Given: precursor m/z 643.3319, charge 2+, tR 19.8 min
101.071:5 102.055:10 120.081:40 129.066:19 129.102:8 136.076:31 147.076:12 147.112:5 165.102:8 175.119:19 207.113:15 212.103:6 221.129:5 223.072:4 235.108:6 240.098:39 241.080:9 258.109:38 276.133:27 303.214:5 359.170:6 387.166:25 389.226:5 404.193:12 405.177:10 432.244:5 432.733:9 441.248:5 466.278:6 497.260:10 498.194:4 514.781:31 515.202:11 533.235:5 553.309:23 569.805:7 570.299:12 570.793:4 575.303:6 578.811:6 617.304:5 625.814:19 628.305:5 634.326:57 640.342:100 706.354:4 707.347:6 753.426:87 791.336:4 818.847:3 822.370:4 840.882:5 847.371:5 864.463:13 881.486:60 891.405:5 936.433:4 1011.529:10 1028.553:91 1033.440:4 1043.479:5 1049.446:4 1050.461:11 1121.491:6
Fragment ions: 175.119 = y(1); 303.214 = y(2); 466.278 = y(3); 553.309 = y(4); 640.342 = y(5); 753.426 = y(6); 881.486 = y(7); 441.248 = y(7)++; 1028.553 = y(8); 514.781 = y(8)++; 578.811 = y(9)++; 258.109 = b(2); 405.177 = b(3); 533.235 = b(4); 864.463 = y(7)-NH3; 432.244 = y(7)-H2O++; 432.733 = y(7)-NH3++; 1011.529 = y(8)-NH3; 569.805 = y(9)-H2O++; 570.299 = y(9)-NH3++; 240.098 = b(2)-H2O; 241.080 = b(2)-NH3; 387.166 = b(3)-H2O; 628.305 = b(5)-H2O; 102.055 = a(1); 634.326 = precursor-H2O++; 276.133 = internal-QF; 404.193 = internal-QFQ; 101.071 = Imm-Q; 120.081 = Imm-F; 136.076 = Imm-Y
First choice: EQFQLSSYKR (confidence 0.99)
Formula: C57H88N16O18
Theoretical neutral mass: 1284.6463 Da
Mass error: +2.3 ppm
Explained intensity: 78%
Bonds covered: 9 of 9
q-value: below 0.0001
Source protein: Small ribosomal subunit protein uS10 (rpsJ, F0REZ1)
Protein positions: 62-71
Taxon: Cellulophaga lytica
Observed mass: 1284.649 Da
Residues the ladder does not order: none

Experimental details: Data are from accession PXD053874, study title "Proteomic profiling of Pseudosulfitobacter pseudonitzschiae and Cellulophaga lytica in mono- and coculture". The study covers Cellulophaga lytica and Pseudosulfitobacter pseudonitzschiae. Recorded for this sample: material: cells from agar colonies; medium: RMAR agar (1.2% agar). Cleavage enzyme: trypsin. Tandem mass spectra were obtained on Orbitrap Exploris 480 by means of HCD fragmentation.